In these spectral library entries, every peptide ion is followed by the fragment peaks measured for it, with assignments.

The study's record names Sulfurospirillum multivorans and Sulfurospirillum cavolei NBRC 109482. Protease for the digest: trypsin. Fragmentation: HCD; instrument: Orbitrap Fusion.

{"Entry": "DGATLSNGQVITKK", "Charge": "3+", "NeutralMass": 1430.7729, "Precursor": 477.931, "masses": [129.102,130.086,136.076,145.061,147.113,173.056,187.144,215.139,230.150,244.093,247.108,265.119,275.103,275.208,278.670,307.144,321.131,327.130,349.126,364.165,364.694,376.256,389.146,407.555,429.215,435.203,485.758,487.786,489.340,542.300,544.328,548.287,588.409,594.852,645.304,662.331,773.490,887.533,957.539,974.565], "heights": [0.43,0.12,0.20,0.32,0.32,1.00,0.69,0.32,0.15,0.26,0.46,0.42,0.22,0.13,0.16,0.15,0.22,0.14,0.34,0.56,0.16,0.33,0.64,0.13,0.11,0.87,0.52,0.50,0.33,0.53,0.32,0.27,0.26,0.25,0.13,0.39,0.23,0.19,0.12,0.57], "label": ["y1-H2O","y1-NH3","","a2","y1","b2","internal TL-CO","internal TL","internal TK","b3","","","","y2","","","","b4-H2O","","","","y3","","","","","","y9(2+)","y4","","y10(2+)","","y5","y11(2+)","","","y7","y8","y9-NH3","y9"]}
Reliability: 0.99

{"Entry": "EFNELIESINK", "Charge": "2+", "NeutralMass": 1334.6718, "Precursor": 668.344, "masses": [120.081,129.102,136.076,147.113,157.134,173.453,185.129,187.144,199.108,215.139,226.082,231.113,244.093,249.123,259.108,261.156,277.118,285.135,357.177,373.151,374.240,391.161,461.272,472.252,485.167,502.194,570.256,571.321,572.305,575.795,590.315,703.399,734.384,805.415,816.484,821.442,918.506,945.526,952.482,1059.569], "heights": [0.27,0.38,0.26,0.22,0.30,0.12,0.15,0.16,0.15,0.12,0.14,0.42,0.44,0.72,0.27,0.50,0.18,0.18,0.19,0.53,0.12,0.15,0.50,0.13,0.16,0.50,0.16,0.18,0.13,0.26,0.80,1.00,0.29,0.29,0.62,0.29,0.21,0.23,0.12,0.43], "label": ["imm F","y1-H2O","","y1","","","","","","","internal NE-H2O","","internal NE","a2","b2-H2O","y2","b2","","internal NEL","b3-H2O","y3","b3","y4","","","b4-H2O","","","y5-H2O","","y5","y6","","","y7","","","y8","","y9"]}
Reliability: 0.99

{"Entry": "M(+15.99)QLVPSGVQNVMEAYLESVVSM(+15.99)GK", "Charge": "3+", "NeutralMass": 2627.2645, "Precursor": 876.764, "masses": [120.081,129.102,136.076,143.118,147.113,173.128,173.450,173.455,175.119,187.108,201.123,244.093,276.101,297.156,325.188,389.185,438.202,460.259,488.254,535.769,537.270,583.284,585.304,682.353,711.333,711.832,723.371,729.360,788.415,828.428,836.421,852.414,867.383,920.545,942.437,965.492,1013.470,1128.561,1199.598,1459.680], "heights": [0.43,0.43,0.52,0.14,0.20,0.28,0.52,0.55,0.15,0.14,0.23,0.17,0.30,0.20,0.15,0.59,0.52,0.19,1.00,0.21,0.30,0.19,0.40,0.27,0.21,0.22,0.30,0.19,0.17,0.20,0.26,0.36,0.13,0.16,0.16,0.26,0.16,0.36,0.23,0.18], "label": ["","y1-H2O","imm Y","","y1","","","","","y2-NH3","","","b2","","b3-CH4SO","b3","y4","a4","b4","","y5","internal PSGVQN","b5","","","","y7","b7","y8-CH4SO","b8","","y8","","","","y9","","y10","y11","y13"]}
Reliability: 0.99